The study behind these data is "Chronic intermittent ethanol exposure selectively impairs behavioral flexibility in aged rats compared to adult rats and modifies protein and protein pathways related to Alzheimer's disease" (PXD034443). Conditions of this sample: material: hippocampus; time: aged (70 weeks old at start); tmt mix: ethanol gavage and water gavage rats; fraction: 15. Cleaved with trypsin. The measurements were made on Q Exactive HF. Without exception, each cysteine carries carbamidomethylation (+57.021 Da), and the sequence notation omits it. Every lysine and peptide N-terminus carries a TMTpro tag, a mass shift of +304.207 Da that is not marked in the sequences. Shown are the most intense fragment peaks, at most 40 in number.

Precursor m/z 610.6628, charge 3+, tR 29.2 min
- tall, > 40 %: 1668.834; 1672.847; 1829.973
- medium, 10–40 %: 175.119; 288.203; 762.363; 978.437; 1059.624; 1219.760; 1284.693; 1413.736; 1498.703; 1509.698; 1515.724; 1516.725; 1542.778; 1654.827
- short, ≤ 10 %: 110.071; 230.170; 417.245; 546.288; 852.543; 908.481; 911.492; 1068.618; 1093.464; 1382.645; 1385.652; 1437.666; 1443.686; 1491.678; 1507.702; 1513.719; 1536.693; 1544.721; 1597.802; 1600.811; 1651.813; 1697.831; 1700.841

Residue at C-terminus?
Arginine, symbol R.

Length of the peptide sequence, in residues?
It contains 10 residues.

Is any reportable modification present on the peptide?
No reportable modification.

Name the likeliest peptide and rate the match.
* KDTDSEEEIR, confident

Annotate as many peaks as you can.
175.119 y1
288.203 y2
417.245 y3
546.288 y4
762.363 y6
978.437 y8
1093.464 y9
852.543 b2
1068.618 b4
1284.693 b6
1413.736 b7
1542.778 b8
1829.973 precursor

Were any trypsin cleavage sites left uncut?
The chain stayed uncut after K1, which makes 1.

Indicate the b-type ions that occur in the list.
b2, b4, b6, b7 and b8.

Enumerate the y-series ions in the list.
y1, y2, y3, y4, y6, y8 and y9.

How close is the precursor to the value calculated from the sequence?
From the calculated m/z, 610.6627, an error of +0.1 ppm follows.